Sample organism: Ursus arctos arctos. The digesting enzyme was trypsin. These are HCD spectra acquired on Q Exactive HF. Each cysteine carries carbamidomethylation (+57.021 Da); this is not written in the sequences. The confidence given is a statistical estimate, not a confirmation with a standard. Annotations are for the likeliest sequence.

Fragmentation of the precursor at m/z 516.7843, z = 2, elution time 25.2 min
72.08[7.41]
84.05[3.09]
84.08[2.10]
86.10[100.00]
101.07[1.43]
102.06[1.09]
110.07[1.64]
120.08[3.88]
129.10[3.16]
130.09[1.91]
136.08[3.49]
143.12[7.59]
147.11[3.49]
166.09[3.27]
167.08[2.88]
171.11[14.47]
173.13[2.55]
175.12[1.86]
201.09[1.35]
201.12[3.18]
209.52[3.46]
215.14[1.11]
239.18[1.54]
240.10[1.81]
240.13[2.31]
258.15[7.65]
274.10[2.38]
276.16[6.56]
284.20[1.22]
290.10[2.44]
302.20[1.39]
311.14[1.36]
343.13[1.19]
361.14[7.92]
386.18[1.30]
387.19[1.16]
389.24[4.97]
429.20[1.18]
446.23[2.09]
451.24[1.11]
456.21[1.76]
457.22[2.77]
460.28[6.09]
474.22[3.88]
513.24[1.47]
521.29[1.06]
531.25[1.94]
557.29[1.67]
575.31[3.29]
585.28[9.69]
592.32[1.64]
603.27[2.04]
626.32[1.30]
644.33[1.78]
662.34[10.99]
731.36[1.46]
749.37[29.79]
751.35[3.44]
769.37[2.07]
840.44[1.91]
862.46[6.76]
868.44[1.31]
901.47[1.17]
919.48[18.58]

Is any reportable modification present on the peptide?
None.

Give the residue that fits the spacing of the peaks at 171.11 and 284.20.
It works out to 113.09, which fits leucine or isoleucine (L/I) (residue mass 113.08).

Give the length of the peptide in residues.
A total of 10 residues.

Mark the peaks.
* 86.10 = imm L/I
* 749.37 = y7
* 919.48 = y9
* 171.11 = b2
* 662.34 = y6
* 361.14 = internal SSDA
* 258.15 = y2-H2O
* 143.12 = a2
* 862.46 = y8
* 276.16 = y2
* 460.28 = y4
* 389.24 = y3
* 147.11 = y1
* 575.31 = y5
* 201.12 = internal LS
* 129.10 = y1-H2O
* 84.05 = imm E-H2O
* 173.13 = internal LS-CO
* 290.10 = internal SSD
* 274.10 = internal SDA
* 84.08 = imm K-NH3
* 130.09 = y1-NH3
* 644.33 = b7
* 731.36 = y7-H2O
* 868.44 = b9-H2O
* 626.32 = b7-H2O
* 284.20 = b3
* 901.47 = y9-H2O
* 451.24 = y9-H2O++
* 102.06 = imm E

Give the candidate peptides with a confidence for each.
LGLSSDAIEK [99%]

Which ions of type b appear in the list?
b2, b3 and b7.